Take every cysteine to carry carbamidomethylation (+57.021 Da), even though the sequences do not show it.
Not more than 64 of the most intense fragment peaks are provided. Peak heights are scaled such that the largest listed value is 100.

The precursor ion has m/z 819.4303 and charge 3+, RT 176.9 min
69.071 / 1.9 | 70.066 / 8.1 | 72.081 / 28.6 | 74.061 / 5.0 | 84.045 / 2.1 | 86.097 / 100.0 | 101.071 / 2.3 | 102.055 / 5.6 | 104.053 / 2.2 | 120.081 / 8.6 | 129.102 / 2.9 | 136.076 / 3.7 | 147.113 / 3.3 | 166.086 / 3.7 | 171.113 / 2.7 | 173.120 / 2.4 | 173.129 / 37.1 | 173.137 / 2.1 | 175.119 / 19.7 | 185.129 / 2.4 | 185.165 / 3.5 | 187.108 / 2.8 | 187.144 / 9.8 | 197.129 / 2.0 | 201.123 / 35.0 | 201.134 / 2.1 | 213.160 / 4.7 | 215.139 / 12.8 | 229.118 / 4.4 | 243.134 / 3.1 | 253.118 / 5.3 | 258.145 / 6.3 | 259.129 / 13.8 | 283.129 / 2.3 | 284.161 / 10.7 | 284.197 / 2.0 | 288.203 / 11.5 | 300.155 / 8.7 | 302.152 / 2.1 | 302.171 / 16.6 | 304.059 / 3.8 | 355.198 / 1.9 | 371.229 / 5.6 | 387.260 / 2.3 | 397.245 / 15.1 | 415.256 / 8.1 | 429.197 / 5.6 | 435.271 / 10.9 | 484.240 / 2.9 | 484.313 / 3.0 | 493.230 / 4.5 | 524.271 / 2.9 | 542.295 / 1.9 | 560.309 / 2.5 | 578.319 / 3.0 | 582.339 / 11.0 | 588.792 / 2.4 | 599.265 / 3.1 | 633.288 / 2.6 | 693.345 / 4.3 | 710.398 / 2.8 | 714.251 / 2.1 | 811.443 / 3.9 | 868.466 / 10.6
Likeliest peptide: TVTIYDPSAVEIADLGTQFFLR
Confidence: almost certain, 99%
PTMs: none | Precursor mass error: +2.3 ppm | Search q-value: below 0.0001 | Protein's organism: Cryptococcus neoformans
Fragment ions: 70.066: P immonium, 72.081: V immonium, 74.061: a1, 84.045: E-H2O immonium, 86.097: L/I immonium, 101.071: Q immonium, 102.055: E immonium, 120.081: F immonium, 136.076: Y immonium, 171.113: AV internal, 173.129: a2, 175.119: y1, 185.129: IA internal, 187.144: TI-CO internal, 197.129: TI-H2O internal, 201.123: b2, 215.139: TI internal, 229.118: VE internal, 243.134: EI internal, 258.145: SAV internal, 284.161: b3-H2O, 288.203: y2, 300.155: AVE internal, 302.171: b3, 355.198: PSAV internal, 387.260: a4, 397.245: b4-H2O, 415.256: b4, 429.197: EIAD internal, 435.271: y3, 484.240: PSAVE internal, 493.230: TIYD internal, 560.309: b5-H2O, 578.319: b5, 582.339: y4, 693.345: b6, 710.398: y5, 811.443: y6, 868.466: y7

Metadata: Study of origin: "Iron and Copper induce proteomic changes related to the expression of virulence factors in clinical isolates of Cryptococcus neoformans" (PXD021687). Derived from Cryptococcus neoformans VNI. Experimental condition: strain: clinical isolate 2807 (VNI); material: cytoplasmic protein extract of yeast cells; medium: minimal medium. The sample was digested using trypsin. For these measurements the instrument was Q Exactive HF.